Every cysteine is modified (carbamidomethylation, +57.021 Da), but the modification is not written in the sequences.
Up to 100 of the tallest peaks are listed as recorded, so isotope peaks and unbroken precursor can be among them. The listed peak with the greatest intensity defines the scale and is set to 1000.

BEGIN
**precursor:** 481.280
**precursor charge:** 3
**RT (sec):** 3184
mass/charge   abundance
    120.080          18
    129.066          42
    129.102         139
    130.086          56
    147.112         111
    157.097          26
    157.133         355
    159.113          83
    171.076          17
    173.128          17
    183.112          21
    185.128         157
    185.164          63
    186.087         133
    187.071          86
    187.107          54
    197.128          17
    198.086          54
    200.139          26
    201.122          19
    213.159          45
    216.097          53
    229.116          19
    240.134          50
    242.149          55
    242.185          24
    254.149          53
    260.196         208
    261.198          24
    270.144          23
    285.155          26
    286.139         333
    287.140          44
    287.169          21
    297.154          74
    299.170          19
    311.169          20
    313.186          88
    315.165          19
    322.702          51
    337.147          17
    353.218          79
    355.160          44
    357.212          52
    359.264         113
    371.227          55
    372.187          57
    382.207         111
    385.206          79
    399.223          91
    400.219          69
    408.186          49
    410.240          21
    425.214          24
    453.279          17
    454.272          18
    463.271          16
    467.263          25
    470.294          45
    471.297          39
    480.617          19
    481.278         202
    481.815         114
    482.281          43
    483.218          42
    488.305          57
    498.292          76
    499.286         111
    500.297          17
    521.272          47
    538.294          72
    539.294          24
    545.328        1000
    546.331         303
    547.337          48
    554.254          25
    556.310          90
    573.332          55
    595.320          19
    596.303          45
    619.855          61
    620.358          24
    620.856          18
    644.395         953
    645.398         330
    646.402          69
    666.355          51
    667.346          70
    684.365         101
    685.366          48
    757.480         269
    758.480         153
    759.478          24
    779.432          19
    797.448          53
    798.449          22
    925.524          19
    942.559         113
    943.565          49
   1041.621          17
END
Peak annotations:
* 147.112 = y1
* 260.196 = y2
* 359.264 = y3
* 488.305 = y4
* 545.328 = y5
* 644.395 = y6
* 322.702 = y6^2
* 757.480 = y7
* 942.559 = y9
* 1041.621 = y10
* 185.128 = b2
* 313.186 = b3
* 400.219 = b4
* 499.286 = b5
* 556.310 = b6
* 684.365 = b7
* 797.448 = b8
* 129.102 = y1-H2O
* 130.086 = y1-NH3
* 242.185 = y2-H2O
* 470.294 = y4-H2O
* 925.524 = y9-NH3
* 463.271 = y9-NH3^2
* 619.855 = y12-H2O^2
* 382.207 = b4-H2O
* 538.294 = b6-H2O
* 666.355 = b7-H2O
* 779.432 = b8-H2O
* 157.133 = a2
* 157.097 = int(VG)
* 159.113 = int(SV-CO)
* 185.164 = int(IV-CO)
* 186.087 = int(GQ)
* 187.071 = int(GE)
* 187.107 = int(SV)
* 198.086 = int(QS-H2O)
* 201.122 = int(EV-CO)
* 213.159 = int(IV)
* 216.097 = int(QS)
* 229.116 = int(EV)
* 242.149 = int(LQ)
* 285.155 = int(VGQ)
* 286.139 = int(VGE)
* 297.154 = int(QSV-H2O)
* 299.170 = int(GQI)
* 315.165 = int(QSV)
* 372.187 = int(QSVG)
* 385.206 = int(VGEV)
* 399.223 = int(IVGE)
* 261.198 = y2 M+1
* 287.140 = int(VGE) M+1
* 539.294 = b6-H2O M+1
* 546.331 = y5 M+1
* 547.337 = y5 M+2
* 620.358 = y12-H2O^2 M+1
* 620.856 = y12-H2O^2 M+2
* 645.398 = y6 M+1
* 646.402 = y6 M+2
* 685.366 = b7 M+1
* 758.480 = y7 M+1
* 759.478 = y7 M+2
* 798.449 = b8 M+1
* 943.565 = y9 M+1
Best candidate: ALQSVGQIVGEVLK selected as M+1
Match probability: 0.90
Theoretical neutral mass: 1439.8348 Da
Cleavages seen: 12 of 13
From protein: 26S proteasome regulatory subunit 10B (PSMC6, P62333)
Organism: Homo sapiens
Measured neutral mass: 1440.818 Da (M+1 peak)
Order taken from the database: A1-L2

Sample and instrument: Sampled organism(s): Homo sapiens. Digestion enzyme: trypsin. The method of fragmentation was HCD.